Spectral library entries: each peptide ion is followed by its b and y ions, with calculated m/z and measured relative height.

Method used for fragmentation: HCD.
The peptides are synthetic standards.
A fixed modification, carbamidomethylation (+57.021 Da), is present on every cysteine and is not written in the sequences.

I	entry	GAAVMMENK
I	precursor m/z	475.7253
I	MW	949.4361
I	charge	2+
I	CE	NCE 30
|mz|intensity|annotation|
|:-:|:-:|:-:|
|652.279|1000|y5+|
|200.103|620|b3+|
|129.066|420|b2+|
|521.239|360|y4+|
|751.348|330|y6+|
|261.156|290|y2+|
|822.385|260|y7+|
|390.198|160|y3+|
|147.113|120|y1+|
|299.171|120|b4+|
|326.643|30|y5++|
|376.177|20|y6++|

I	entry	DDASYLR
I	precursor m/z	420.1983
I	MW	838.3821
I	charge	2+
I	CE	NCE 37
|mz|intensity|annotation|
|:-:|:-:|:-:|
|538.298|1000|y4+|
|175.119|820|y1+|
|231.061|700|b2+|
|609.336|700|y5+|
|451.266|480|y3+|
|288.203|370|y2+|
|724.362|60|y6+|
|302.098|20|b3+|

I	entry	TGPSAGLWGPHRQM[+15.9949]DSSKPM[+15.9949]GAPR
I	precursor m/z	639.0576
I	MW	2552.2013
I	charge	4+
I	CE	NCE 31
|mz|intensity|annotation|
|:-:|:-:|:-:|
|714.011|1000|y19+++|
|657.309|910|y17+++|
|595.282|900|y16+++|
|766.700|640|y21+++|
|737.690|560|y20+++|
|644.318|460|y6+|
|322.663|330|y6++|
|576.275|300|y15+++|
|799.051|280|y22+++|
|159.076|230|b2+|
|584.304|220|b7+|
|892.420|220|y16++|
|695.004|200|y18+++|
|473.742|190|y9++|
|256.129|140|b3+|
|863.909|130|y15++|
|770.383|120|b8+|
|414.198|110|b5+|
|985.460|100|y17++|
|400.230|80|y4+|
|761.353|80|b22+++|
|386.710|60|y7++|
|498.242|60|b14+++|
|946.477|60|y9+|
|746.859|50|b14++|
|175.119|40|y1+|
|272.172|40|y2+|
|343.161|40|b4+|
|547.266|40|y5+|
|818.058|40|y23+++|
|430.226|30|y8++|
|471.220|30|b6+|
|815.383|30|y14++|

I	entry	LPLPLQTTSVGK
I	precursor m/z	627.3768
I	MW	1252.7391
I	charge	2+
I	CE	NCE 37
|mz|intensity|annotation|
|:-:|:-:|:-:|
|211.144|1000|b2+|
|930.525|690|y9+|
|465.766|290|y9++|
|592.330|270|y6+|
|204.134|230|y2+|
|720.389|230|y7+|
|833.473|170|y8+|
|390.235|120|y4+|
|491.282|120|y5+|
|1043.609|100|y10+|
|324.228|90|b3+|
|303.203|70|y3+|
|147.113|50|y1+|
|421.281|40|b4+|
|1140.662|30|y11+|
|522.308|20|y10++|
|534.365|10|b5+|
|662.424|10|b6+|

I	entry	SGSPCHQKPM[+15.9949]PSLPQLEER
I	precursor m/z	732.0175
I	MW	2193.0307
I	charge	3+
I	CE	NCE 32
|mz|intensity|annotation|
|:-:|:-:|:-:|
|771.400|1000|y6+|
|1068.568|542|y9+|
|386.203|213|y6++|
|853.438|192|y14++|
|304.162|170|y2+|
|981.980|170|y16++|
|884.484|138|y7+|
|145.061|117|b2+|
|175.119|117|y1+|
|232.093|117|b3+|
|534.788|106|y9++|
|656.832|96|y11++|
|882.389|85|b8+|
|546.288|74|y4+|
|720.879|74|y12++|
|933.453|74|y15++|
|971.516|74|y8+|
|1312.657|74|y11+|
|626.235|64|b6+|
|712.326|64|b13++|
|563.742|53|b10++|
|674.347|53|y5+|
|784.909|53|y13++|
|655.784|43|b12++|
|433.204|32|y3+|
|1025.496|32|y17++|
|490.224|21|b9++|
|824.882|21|b15++|
|945.945|21|b17++|
|1126.477|21|b10+|
|1423.646|21|b13+|
|489.176|11|b5+|
|608.306|11|y10++|
|612.268|11|b11++|
|881.424|11|b16++|

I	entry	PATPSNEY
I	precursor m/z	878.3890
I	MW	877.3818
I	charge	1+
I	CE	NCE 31
|mz|intensity|annotation|
|:-:|:-:|:-:|
|609.251|1000|y5+|
|270.145|220|b3+|
|710.299|220|y6+|
|169.097|180|b2+|
|697.315|150|b7+|
|425.167|80|y3+|
|454.230|70|b5+|
|512.199|70|y4+|
|568.273|50|b6+|

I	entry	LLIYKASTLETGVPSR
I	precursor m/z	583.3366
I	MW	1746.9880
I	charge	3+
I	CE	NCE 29
|mz|intensity|annotation|
|:-:|:-:|:-:|
|359.204|1000|y3+|
|616.341|750|y6+|
|227.175|680|b2+|
|515.294|660|y5+|
|761.417|470|y14++|
|745.384|400|y7+|
|704.875|270|y13++|
|623.344|190|y12++|
|1117.585|170|y11+|
|458.272|160|y4+|
|1046.548|140|y10+|
|817.959|110|y15++|
|890.535|110|b8+|
|175.119|100|y1+|
|340.259|100|b3+|
|180.106|90|y3++|
|1003.619|90|b9+|
|858.468|70|y8+|
|1132.661|60|b10+|
|258.150|40|y5++|
|308.674|40|y6++|
|702.455|40|b6+|
|959.516|40|y9+|
|262.151|30|y2+|
|559.296|30|y11++|
|1245.680|30|y12+|
|229.640|20|y4++|
|503.323|20|b4+|
|1290.730|20|b12+|